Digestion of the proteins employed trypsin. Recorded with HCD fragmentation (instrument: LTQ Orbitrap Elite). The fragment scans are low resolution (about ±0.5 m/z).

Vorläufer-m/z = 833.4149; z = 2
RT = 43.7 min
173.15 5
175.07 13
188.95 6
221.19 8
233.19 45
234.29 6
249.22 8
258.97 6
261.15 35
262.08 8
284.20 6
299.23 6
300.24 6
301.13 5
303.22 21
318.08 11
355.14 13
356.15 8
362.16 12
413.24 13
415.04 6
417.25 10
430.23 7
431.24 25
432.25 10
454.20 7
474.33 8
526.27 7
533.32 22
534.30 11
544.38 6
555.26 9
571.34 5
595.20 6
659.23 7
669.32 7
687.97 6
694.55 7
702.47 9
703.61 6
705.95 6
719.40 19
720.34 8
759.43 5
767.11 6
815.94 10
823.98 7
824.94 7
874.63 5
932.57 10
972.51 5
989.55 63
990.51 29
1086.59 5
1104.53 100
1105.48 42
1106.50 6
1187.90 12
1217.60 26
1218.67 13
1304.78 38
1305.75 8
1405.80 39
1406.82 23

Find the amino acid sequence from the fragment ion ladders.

The precursor at m/z 833.4149, charge 2+, has a neutral mass of 1664.815 Da.

Start at 19.018 (water plus a proton) and follow the y series from the C-terminus:
y1 175.07: +156.05 = R
y2 303.22: +128.15 = K/Q
y3 432.25: +129.03 = E
y4 533.32: +101.07 = T
y5 719.40: +186.08 = W
y7 932.57: +213.17 = a mass that would fit G + R, or N + V
y8 989.55: +56.98 = G
y9 1104.53: +114.98 = D
y10 1217.60: +113.07 = L/I
y11 1304.78: +87.18 = S
y12 1405.80: +101.02 = T
End of the y ladder to MH+: 260.02 = a mass that would fit E + M, or F + L/I, or L/I + M(+15.99), or P + Y

Start at 1.007 (a proton) and follow the b series from the N-terminus:
b2 261.15: +260.14 = a mass that would fit E + M, or F + L/I, or L/I + M(+15.99), or P + Y
b3 362.16: +101.01 = T

Sequence with mass gaps: <gap 260.14>TSLDG<gap 213.17>WTE(K/Q)R. I and L are not distinguished.

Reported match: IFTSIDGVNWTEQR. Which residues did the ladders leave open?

IF weighs 260.152, for the gap of 260.14.
VN weighs 213.111, for the gap of 213.17.
Its calculated mass is 1664.816 Da, and the precursor gives 1664.815.

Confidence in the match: 99%
Annotation:
y9: 1104.53
y8: 989.55
a2: 233.19
y9 isotope: 1105.48
y12: 1405.80
y11: 1304.78
b2: 261.15
y8 isotope: 990.51
y10: 1217.60
b4-H2O: 431.24
y12 isotope: 1406.82
y4: 533.32
y2: 303.22
y5: 719.40
y1: 175.07
y10 isotope: 1218.67
b3: 362.16
y3: 432.25
y7: 932.57
y11 isotope: 1305.75
y5 isotope: 720.34
y12-H2O 2+: 694.55
b6-H2O: 659.23
b5-H2O: 544.38
y9-H2O: 1086.59
y8-NH3: 972.51